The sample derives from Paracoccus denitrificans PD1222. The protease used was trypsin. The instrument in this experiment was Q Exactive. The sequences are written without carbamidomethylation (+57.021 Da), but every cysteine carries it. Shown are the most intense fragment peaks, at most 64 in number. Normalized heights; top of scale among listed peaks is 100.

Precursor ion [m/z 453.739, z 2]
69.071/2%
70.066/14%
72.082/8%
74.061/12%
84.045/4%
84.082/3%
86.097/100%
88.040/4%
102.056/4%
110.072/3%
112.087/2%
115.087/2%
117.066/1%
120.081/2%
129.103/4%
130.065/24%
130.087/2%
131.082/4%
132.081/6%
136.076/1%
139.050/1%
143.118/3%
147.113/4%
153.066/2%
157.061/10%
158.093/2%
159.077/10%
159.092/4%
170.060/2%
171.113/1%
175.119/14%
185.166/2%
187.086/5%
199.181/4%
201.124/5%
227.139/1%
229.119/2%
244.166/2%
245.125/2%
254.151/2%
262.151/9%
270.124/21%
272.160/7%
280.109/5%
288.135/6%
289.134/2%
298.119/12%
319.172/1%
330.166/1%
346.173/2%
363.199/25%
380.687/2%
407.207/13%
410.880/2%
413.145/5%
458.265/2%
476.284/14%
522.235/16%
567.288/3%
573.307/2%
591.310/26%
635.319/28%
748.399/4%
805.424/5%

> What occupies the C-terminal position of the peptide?
R, arginine.

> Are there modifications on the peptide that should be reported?
No, none to report.

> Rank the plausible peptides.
{"TGIIDTMR": "99%"}

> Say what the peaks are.
86.097 -> immonium L/I | 635.319 -> y5 | 522.235 -> y4 | 175.119 -> y1 | 407.207 -> y3 | 74.061 -> a1 | 159.077 -> b2 | 272.160 -> b3 | 805.424 -> y7 | 201.124 -> internal ID-28 | 748.399 -> y6 | 88.040 -> immonium D | 131.082 -> a2 | 143.118 -> internal GI-28 | 158.093 -> y1-17 | 112.087 -> immonium R-17 | 229.119 -> internal ID | 244.166 -> a3 | 254.151 -> b3-18 | 289.134 -> y2-17 | 330.166 -> internal IDT | 171.113 -> internal GI

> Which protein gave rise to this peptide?
Thioeseterase (Pden_2657, A1B5F0), residues 63 to 70.